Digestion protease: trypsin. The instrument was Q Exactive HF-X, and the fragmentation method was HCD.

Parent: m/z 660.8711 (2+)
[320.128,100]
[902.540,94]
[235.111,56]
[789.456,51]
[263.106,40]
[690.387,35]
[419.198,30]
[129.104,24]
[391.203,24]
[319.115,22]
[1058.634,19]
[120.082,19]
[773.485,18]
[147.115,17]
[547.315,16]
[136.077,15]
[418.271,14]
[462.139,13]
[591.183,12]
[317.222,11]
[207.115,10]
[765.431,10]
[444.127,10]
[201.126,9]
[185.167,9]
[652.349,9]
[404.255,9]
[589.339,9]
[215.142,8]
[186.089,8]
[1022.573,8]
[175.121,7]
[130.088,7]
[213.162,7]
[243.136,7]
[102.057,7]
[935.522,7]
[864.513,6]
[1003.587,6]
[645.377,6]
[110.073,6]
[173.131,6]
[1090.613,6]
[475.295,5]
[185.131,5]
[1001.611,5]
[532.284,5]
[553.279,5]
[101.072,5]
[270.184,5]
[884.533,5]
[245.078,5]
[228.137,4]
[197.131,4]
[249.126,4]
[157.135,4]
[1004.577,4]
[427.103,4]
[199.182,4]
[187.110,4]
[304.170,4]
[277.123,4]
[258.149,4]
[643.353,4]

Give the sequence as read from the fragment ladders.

Precursor at m/z 660.8711 and 2+, hence neutral mass 1319.728 Da.

y ions, from the C-terminus, starting at water plus a proton (19.018):
y1 147.115: +128.097 = K
y3 317.222: +170.107 = a mass that would fit A + V, or G + L/I
y4 404.255: +87.033 = S
y5 475.295: +71.040 = A
y6 589.339: +114.044 = N
y7 690.387: +101.048 = T
y8 789.456: +99.069 = V
y9 902.540: +113.084 = L/I
y10 1001.611: +99.071 = V
y11 1058.634: +57.023 = G
Last y ion to MH+: 262.10 = a mass that would fit D + F, or M + M

Start at 1.007 (a proton) and follow the b series from the N-terminus:
b2 263.106: +262.099 = a mass that would fit D + F, or M + M
b3 320.128: +57.022 = G
b4 419.198: +99.070 = V
b5 532.284: +113.086 = L/I

The steps fix (262.099 Da)GVLVTNAS(170.107 Da)K, where a mass stands for residues that they leave open. Read L as L or I.

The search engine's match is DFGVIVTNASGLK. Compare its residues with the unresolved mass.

262.099: DF, 262.095 by calculation
170.107: GL, 170.106 by calculation
The peptide's calculated mass is 1319.709 Da.

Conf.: 99%
Annotated peaks: immonium F at 120.082 | y1-H2O at 129.104 | y1-NH3 at 130.088 | y1 at 147.115 | internal-VT-CO at 173.131 | internal-VI-CO at 185.167 | internal-NA at 186.089 | internal-VT at 201.126 | internal-VI at 213.162 | a2 at 235.111 | internal-SGL at 258.149 | b2 at 263.106 | internal-GVI at 270.184 | internal-FGV at 304.170 | y3 at 317.222 | b3 at 320.128 | a4 at 391.203 | y4 at 404.255 | b4 at 419.198 | y5 at 475.295 | b5 at 532.284 | y6 at 589.339 | y7 at 690.387 | y8 at 789.456 | y9-H2O at 884.533 | y9 at 902.540 | y10 at 1001.611 | y11 at 1058.634